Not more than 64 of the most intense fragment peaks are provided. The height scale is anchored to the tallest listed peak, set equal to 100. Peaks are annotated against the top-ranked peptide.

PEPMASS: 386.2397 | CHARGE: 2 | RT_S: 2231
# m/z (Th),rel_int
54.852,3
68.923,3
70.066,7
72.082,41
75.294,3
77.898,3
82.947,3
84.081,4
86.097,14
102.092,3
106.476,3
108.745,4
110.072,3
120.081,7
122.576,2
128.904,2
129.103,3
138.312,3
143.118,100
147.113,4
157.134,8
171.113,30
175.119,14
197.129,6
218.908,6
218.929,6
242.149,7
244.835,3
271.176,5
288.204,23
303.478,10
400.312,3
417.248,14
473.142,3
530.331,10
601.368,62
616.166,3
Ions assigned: 175.12 is y1 +R; 288.20 is y2 +L; 417.25 is y3 +E; 530.33 is y4 +L; 601.37 is y5 +A; 171.11 is b2 +AV; 242.15 is b3 +A; 271.18 is y2-NH3; 143.12 is a2; 72.08 is imm V; 86.10 is imm L/I
Proposed sequence: AVALELR
Confidence: secure, 98%
Chemical formula: C34H62N10O10
Calculated monoisotopic mass: 770.4650 Da
Precursor error: -0.2 ppm
Share of listed intensity explained: 75%
Bonds covered: 5 of 6
Order not shown by the fragments: A1-V2

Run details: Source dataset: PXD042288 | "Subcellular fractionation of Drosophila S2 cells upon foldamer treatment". Sampled organism(s): Drosophila melanogaster. Recorded for this sample: material: cultured cells; medium: Schneider's Drosophila medium; time: 48 h. Proteins were subjected to digestion with trypsin. Run on Q Exactive HF, fragmented with HCD.